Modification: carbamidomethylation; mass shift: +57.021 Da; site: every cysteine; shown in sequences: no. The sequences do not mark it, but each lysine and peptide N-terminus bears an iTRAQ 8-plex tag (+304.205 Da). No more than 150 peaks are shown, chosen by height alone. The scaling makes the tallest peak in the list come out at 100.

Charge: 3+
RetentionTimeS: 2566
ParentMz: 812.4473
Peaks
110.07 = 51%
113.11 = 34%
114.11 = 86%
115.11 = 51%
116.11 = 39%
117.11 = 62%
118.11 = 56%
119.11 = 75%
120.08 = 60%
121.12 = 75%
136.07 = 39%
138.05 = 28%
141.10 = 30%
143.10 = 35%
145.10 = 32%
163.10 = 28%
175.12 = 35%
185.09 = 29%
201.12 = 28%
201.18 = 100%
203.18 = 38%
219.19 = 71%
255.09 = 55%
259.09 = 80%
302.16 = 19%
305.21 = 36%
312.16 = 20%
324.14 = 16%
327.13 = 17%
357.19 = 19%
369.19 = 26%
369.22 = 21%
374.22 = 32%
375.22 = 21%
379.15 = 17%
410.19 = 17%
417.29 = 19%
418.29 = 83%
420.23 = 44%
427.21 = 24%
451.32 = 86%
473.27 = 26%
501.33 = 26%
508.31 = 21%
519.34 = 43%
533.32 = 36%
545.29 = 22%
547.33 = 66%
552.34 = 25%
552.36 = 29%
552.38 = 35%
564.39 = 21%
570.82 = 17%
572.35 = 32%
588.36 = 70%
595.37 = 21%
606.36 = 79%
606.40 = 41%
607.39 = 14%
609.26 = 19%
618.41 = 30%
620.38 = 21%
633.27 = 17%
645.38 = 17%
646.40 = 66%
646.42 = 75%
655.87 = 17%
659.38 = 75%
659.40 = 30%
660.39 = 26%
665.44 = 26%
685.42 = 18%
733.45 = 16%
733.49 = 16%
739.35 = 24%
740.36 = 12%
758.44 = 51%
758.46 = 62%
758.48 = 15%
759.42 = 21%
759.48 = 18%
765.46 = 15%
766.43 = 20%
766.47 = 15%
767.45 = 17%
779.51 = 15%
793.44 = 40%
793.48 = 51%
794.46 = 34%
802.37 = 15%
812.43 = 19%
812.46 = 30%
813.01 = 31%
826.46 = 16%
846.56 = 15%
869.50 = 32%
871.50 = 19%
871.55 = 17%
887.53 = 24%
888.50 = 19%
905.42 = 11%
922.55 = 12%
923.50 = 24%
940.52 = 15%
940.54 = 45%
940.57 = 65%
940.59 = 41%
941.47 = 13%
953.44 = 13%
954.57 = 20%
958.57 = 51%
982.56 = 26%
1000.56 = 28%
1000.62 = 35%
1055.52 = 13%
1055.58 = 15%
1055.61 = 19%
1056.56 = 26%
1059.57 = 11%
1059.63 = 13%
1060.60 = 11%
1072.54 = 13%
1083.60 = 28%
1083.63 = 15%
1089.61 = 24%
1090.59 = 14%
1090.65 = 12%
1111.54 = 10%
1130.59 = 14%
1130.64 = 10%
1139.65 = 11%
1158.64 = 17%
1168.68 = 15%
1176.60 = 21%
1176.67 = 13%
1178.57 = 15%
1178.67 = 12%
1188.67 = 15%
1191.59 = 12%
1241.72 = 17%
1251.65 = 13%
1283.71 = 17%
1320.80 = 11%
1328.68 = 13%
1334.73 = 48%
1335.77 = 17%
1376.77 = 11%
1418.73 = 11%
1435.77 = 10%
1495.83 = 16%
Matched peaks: y1 (175.12), y3 (374.22), y5 (572.35), y6 (659.38), y7 (758.46), y9 (958.57), y10 (1089.61), y13 (1334.73), y14 (1435.77), b1 (418.29), b2 (519.34), b6 (887.53), b7 (1000.62), y3-NH3 (357.19), y9-H2O (940.57), y11-H2O (1158.64), y14-NH3 (1418.73), b2-H2O (501.33), b3-H2O (588.36), b4-H2O (685.42), b6-H2O (869.50), b8-H2O (1083.63), b10-H2O (1241.72), tag reporter (113.11), tag reporter (114.11), tag reporter (115.11), tag reporter (116.11), tag reporter (117.11), tag reporter (118.11), tag reporter (119.11), tag reporter (121.12)
First choice: LTSPPSLTGTSMSLVSVVQAR
How sure: 99%
Modifications: only the fixed ones | Elemental formula: C98[13C]7H183N28[15N]O34S | Calculated mass: 2434.3408 Da | Mass error: -8.5 ppm | Matched intensity: 30% | Bond coverage: 12 of 20 | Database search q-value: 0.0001 | Organism: Arachis hypogaea | Observed mass: 2434.320 Da | Stretches of unproven order: S3-S6, G9-S11, S13-L14, Q19-A20

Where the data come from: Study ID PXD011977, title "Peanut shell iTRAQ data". Material from Arachis hypogaea was analysed. Digested with trypsin. These spectra were measured on TripleTOF 5600.